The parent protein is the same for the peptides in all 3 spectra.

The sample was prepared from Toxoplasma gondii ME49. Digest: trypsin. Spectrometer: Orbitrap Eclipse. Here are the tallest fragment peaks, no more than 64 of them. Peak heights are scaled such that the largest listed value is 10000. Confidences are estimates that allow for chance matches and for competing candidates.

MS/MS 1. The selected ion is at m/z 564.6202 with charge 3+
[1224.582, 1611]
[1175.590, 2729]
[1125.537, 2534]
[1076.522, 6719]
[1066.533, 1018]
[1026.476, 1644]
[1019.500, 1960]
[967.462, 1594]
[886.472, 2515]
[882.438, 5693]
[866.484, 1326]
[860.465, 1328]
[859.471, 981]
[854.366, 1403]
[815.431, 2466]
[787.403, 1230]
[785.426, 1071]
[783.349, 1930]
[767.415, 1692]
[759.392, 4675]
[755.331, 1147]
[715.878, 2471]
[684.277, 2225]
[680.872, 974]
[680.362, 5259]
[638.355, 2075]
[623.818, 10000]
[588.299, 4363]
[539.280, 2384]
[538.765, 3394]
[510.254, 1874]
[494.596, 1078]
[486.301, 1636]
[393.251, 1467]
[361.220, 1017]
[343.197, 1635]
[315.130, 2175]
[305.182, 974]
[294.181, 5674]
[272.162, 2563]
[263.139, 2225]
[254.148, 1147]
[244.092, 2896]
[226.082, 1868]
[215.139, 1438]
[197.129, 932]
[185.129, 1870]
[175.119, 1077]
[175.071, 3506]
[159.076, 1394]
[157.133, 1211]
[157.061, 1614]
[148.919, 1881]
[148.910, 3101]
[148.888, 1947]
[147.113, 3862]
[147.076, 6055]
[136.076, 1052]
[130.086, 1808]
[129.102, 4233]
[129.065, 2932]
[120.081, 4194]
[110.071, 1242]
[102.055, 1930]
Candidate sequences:
1. SSSALAVGHDSGMVVFK: 0.99
Explained peaks:
* 110.071 = Imm-H
* 120.081 = Imm-F
* 129.102 = y1-H2O
* 130.086 = y1-NH3
* 147.076 = a2
* 147.113 = y1
* 157.061 = b2-H2O
* 157.133 = int AL-CO
* 159.076 = int SA
* 175.071 = b2
* 185.129 = int AL
* 197.129 = y3(2+)
* 244.092 = b3-H2O
* 254.148 = int SAL-H2O
* 272.162 = int SAL
* 294.181 = y2
* 315.130 = b4-H2O
* 343.197 = int SALA
* 393.251 = y3
* 510.254 = y9(2+)
* 538.765 = y10(2+)
* 588.299 = y11(2+)
* 623.818 = y12(2+)
* 680.362 = y13(2+)
* 715.878 = y14(2+)
* 759.392 = y15(2+)
* 767.415 = y7
* 882.438 = y8
* 1019.500 = y9
* 1076.522 = y10
* 1175.590 = y11

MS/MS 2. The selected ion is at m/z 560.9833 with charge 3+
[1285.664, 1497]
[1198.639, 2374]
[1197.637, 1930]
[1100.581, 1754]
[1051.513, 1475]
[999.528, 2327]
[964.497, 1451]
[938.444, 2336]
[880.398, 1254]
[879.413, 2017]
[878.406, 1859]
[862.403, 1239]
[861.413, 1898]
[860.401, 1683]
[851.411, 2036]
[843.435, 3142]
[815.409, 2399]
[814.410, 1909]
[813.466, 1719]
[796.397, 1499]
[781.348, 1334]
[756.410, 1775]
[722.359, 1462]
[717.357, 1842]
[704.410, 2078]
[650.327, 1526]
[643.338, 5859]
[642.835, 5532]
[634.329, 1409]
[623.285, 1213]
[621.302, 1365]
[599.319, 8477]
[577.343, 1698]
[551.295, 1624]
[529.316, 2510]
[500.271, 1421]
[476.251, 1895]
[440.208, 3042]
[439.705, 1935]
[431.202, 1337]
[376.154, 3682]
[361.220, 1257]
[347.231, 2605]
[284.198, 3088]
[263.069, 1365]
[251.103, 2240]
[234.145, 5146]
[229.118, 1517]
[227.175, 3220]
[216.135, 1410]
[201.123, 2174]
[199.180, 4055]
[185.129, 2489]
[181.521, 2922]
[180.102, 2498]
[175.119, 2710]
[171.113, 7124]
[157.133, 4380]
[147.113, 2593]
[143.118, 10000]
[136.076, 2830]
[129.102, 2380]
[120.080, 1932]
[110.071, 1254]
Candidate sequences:
1. AVLLSPTGEHVMVISK: 0.99
Explained peaks:
* 110.071 = Imm-H
* 129.102 = y1-H2O
* 143.118 = a2
* 147.113 = y1
* 171.113 = b2
* 216.135 = y2-H2O
* 234.145 = y2
* 284.198 = b3
* 347.231 = y3
* 500.271 = y9(2+)
* 577.343 = y5
* 599.319 = y11(2+)
* 621.302 = int PTGEHV
* 634.329 = y12-NH3(2+)
* 642.835 = y12(2+)
* 643.338 = y12(2+) iso1
* 813.466 = y7
* 999.528 = y9
* 1100.581 = y10
* 1197.637 = y11
* 1198.639 = y11 iso1
Likely also present: AILM[Oxidation]DLEPGTM[Oxidation]DSVR (3+, m/z 560.60): y1 175.119, b2 185.129, y3 361.220, y5 623.285, y7 781.348, y8 878.406

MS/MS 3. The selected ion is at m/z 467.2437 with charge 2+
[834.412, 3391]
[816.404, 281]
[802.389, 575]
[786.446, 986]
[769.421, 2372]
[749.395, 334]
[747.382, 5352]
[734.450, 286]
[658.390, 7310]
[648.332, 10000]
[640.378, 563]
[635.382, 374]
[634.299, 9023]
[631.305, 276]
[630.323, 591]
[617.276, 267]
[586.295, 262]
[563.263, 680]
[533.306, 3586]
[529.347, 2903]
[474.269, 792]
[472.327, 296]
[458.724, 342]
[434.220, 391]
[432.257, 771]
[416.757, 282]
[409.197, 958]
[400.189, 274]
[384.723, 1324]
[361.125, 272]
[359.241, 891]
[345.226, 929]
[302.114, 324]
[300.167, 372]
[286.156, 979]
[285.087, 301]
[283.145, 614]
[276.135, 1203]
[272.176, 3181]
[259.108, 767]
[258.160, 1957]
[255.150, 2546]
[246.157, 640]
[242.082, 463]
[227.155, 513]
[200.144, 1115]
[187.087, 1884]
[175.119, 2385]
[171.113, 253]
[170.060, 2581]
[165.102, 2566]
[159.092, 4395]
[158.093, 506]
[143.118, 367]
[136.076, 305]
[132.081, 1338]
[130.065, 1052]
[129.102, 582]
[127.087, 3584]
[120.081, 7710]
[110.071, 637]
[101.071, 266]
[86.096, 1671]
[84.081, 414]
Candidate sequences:
1. VWDTSGLR: 0.99
Explained peaks:
* 86.096 = Imm-L/I
* 158.093 = y1-NH3
* 159.092 = Imm-W
* 175.119 = y1
* 258.160 = a2
* 286.156 = b2
* 345.226 = y3
* 409.197 = y7-NH3(2+)
* 432.257 = y4
* 533.306 = y5
* 630.323 = y6-H2O
* 631.305 = y6-NH3
* 648.332 = y6
* 816.404 = y7-H2O
* 834.412 = y7
Likely also present: FQEGLIAR (2+, m/z 467.26): y2 246.157, b2 276.135, y3 359.241, y4 472.327, y5 529.347, y6 658.390, y7 786.446

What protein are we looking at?
Coatomer protein complex, subunit alpha, putative (TGME49_240650, A0A125YGM1).

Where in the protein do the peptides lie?
VWDTSGLR (164-171), SSSALAVGHDSGMVVFK (313-329), AVLLSPTGEHVMVISK (536-551).

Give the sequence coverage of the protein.
Residue count: 41 covered of 1300 total (3%).